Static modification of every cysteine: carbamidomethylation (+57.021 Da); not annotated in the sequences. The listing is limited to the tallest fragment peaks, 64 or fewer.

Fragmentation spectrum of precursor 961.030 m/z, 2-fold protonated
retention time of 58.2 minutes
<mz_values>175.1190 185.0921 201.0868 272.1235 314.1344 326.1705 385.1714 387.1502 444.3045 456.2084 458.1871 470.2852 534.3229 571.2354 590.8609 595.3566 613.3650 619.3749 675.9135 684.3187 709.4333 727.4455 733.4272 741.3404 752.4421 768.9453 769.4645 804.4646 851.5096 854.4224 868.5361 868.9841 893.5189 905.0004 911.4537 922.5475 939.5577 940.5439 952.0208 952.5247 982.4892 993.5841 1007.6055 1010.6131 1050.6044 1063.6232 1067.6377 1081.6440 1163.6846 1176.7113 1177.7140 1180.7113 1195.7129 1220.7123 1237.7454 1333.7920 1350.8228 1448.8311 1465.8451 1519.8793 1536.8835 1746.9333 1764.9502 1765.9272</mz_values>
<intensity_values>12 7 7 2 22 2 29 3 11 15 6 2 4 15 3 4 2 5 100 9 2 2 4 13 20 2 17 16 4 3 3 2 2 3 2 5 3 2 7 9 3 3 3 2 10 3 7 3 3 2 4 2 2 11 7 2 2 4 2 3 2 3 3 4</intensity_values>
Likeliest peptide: [Acetyl]-AAEAADLGLGAAVPVELRR [0.99]
Modified residues: acetylation on the N-terminus | Theoretical neutral mass: 1920.0429 Da | Bond coverage: 14 of 18 | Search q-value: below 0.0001 | Taxon: Homo sapiens | Order taken from the database: A1-A2, P14-E16, L17-R18
Marked peaks: 175.12 = y1, 185.09 = b2, 201.09 = internal AE, 272.12 = internal AEA, 314.13 = b3, 326.17 = internal PVE, 385.17 = b4, 387.15 = internal EAAD, 444.30 = y3, 456.21 = b5, 534.32 = y10^2, 571.24 = b6, 590.86 = y11^2, 595.36 = internal PVELR, 619.37 = y12^2, 675.91 = y13^2, 684.32 = b7, 733.43 = y14^2, 741.34 = b8, 752.44 = y6-17, 768.95 = y15^2, 769.46 = y6, 804.46 = y16^2, 851.51 = y7-17, 854.42 = b9, 868.54 = y7, 868.98 = y17^2, 911.45 = b10, 922.55 = y8-17, 952.02 = p-18^2, 952.52 = p-18^2 13C, 982.49 = b11, 993.58 = y9-17, 1010.61 = y9, 1050.60 = y10-17, 1067.64 = y10, 1163.68 = y11-17, 1180.71 = y11, 1220.71 = y12-17, 1237.75 = y12, 1333.79 = y13-17, 1350.82 = y13, 1448.83 = y14-17, 1465.85 = y14, 1536.88 = y15, 1746.93 = b18

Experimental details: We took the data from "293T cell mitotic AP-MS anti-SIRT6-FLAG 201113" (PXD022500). Source organism: Homo sapiens. The sample: strain: HEK293T; material: cells; treatment: paclitaxel (mitotic arrest); time: mitosis; medium: DMEM with 10% fetal bovine serum; extract: anti-FLAG immunoprecipitation, in-gel digest. Proteins were proteolysed with trypsin. These are HCD spectra acquired on Q Exactive HF.